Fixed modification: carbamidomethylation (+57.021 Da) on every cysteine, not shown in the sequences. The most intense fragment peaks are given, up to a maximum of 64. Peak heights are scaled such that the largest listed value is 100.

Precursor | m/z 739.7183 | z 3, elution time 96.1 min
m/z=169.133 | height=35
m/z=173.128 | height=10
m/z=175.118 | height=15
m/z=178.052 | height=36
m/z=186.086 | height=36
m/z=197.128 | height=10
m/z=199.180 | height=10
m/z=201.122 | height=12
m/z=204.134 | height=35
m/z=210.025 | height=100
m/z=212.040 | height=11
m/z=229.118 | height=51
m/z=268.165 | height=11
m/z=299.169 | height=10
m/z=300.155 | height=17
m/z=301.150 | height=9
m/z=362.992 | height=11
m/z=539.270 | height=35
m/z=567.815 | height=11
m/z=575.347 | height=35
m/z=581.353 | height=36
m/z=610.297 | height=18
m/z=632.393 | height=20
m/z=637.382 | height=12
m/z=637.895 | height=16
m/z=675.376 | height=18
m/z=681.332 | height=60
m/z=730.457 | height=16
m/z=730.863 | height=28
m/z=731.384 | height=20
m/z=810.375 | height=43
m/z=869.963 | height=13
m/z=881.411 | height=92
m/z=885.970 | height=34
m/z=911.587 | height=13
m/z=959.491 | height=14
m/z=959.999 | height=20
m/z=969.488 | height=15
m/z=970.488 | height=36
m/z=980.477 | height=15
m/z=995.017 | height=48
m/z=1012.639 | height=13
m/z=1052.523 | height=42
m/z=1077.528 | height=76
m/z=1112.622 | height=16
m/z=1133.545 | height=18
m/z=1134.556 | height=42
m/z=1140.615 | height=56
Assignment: IDAFGARPLQAPVAEAGQSYR [firm]
PTMs: none; Elemental formula: C98H153N29O30; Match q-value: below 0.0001; From protein: Anti-sigma factor FoxR (foxR, Q9I115); Residues: 214-234; Species: Pseudomonas aeruginosa; Precursor neutral mass: 2216.133 Da
Assignments: 881.411: y8+; 1077.528: y10+; 681.332: y6+; 1140.615: b11+; 229.118: b2+; 995.017: y19++; 810.375: y7+; 1052.523: y20++; 186.086: internal-GQ; 539.270: y10++; 169.133: internal-PV-CO; 885.970: y17++; 731.384: b7+; 959.999: y18++ isotope; 610.297: y5+; 300.155: b3+; 1112.622: a11+; 980.477: y9+; 175.118: y1+; 959.491: y18++; 201.122: a2+; 268.165: internal-APV; 197.128: internal-PV

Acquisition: Derived from Pseudomonas aeruginosa PAO1. Experimental condition: strain: PAO1; material: cell lysate; medium: iron-starvation medium. The digesting enzyme was trypsin. Spectrometer: Q Exactive.